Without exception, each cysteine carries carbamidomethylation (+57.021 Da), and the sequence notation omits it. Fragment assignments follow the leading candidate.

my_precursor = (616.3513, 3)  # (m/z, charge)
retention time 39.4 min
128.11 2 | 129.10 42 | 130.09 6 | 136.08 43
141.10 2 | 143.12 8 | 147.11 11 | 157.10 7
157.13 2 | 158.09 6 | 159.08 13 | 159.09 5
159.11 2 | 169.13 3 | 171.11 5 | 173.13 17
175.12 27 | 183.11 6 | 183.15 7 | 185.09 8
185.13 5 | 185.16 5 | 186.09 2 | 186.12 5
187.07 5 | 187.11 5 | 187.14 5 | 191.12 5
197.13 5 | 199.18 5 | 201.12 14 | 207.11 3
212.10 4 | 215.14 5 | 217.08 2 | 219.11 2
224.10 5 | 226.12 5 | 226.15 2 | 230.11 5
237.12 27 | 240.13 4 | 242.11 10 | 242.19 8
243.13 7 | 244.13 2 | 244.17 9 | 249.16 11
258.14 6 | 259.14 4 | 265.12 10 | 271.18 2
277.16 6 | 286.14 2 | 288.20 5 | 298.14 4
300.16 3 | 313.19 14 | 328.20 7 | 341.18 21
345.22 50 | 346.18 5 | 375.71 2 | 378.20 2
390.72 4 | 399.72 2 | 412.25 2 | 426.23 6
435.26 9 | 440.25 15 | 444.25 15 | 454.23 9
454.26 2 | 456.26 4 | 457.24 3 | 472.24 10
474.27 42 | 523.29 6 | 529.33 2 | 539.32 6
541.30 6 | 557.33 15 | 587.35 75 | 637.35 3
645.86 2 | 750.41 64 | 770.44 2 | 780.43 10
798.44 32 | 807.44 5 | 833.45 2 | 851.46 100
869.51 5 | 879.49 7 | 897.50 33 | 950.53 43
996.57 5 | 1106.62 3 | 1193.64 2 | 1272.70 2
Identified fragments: 175.12 = y1 +R, 288.20 = y2 +I, 345.22 = y3 +G, 474.27 = y4 +E, 587.35 = y5 +L, 750.41 = y6 +Y, 375.71 = y6^2, 851.46 = y7 +T, 426.23 = y7^2, 950.53 = y8 +V, 1106.62 = y10 +GV, 645.86 = y12^2 +PS, 242.19 = b2 +IK, 557.33 = b5 +ESV, 798.44 = b8 +PSG, 399.72 = b8^2, 897.50 = b9 +V, 996.57 = b10 +V, 780.43 = b15^2, 158.09 = y1-17, 271.18 = y2-17, 328.20 = y3-17, 456.26 = y4-18, 457.24 = y4-17, 833.45 = y7-18, 1272.70 = y12-18, 440.25 = b4-18, 539.32 = b5-18, 637.35 = b6-17, 390.72 = b8-18^2, 879.49 = b9-18, 529.33 = a5, 770.44 = a8, 869.51 = a9, 129.10 = int GV-28, 143.12 = int GI-28, 157.10 = int GV, 159.08 = int EG-28, 159.11 = int SV-28, 169.13 = int VP-28, 171.11 = int GI, 173.13 = int VT-28, 183.11 = int VT-18, 185.09 = int PS, 187.07 = int EG, 187.11 = int SV, 197.13 = int VP, 201.12 = int VT, 215.14 = int LE-28, 217.08 = int ES, 224.10 = int PSG-18, 226.12 = int SGV-18, 237.12 = int TY-28, 240.13 = int KE-18, 242.11 = int PSG, 243.13 = int LE, 244.13 = int SGV, 249.16 = int YL-28, 258.14 = int KE, 265.12 = int TY, 277.16 = int YL, 300.16 = int LEG, 341.18 = int VPSG, 378.20 = int TYL, 444.25 = int KESV, 541.30 = int PSGVVT, 136.08 = immonium Y
Sequence: IKESVPSGVVTYLEGIR [near certain]
Mods: none
Molecular formula: C83H139N21O26
Precursor mass error: +6.5 ppm
Backbone bonds with an ion: 12 of 16
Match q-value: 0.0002
Species: Roseburia intestinalis
Neutral mass: 1846.032 Da
Order taken from the database: I1-K2, E3-V5, P6-S7

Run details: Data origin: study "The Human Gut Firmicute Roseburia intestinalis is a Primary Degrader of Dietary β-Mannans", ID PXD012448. Material from Roseburia intestinalis L1-82 was analysed. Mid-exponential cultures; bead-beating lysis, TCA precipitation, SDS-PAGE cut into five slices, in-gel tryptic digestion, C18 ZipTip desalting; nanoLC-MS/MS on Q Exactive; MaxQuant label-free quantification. Sample details: strain: L1-82; genome: PRJNA30005; medium: YCFA with 0.5% acetylated galactoglucomannan; time: mid-exponential phase. The digest was prepared with trypsin. Instrument and fragmentation method: Q Exactive, HCD.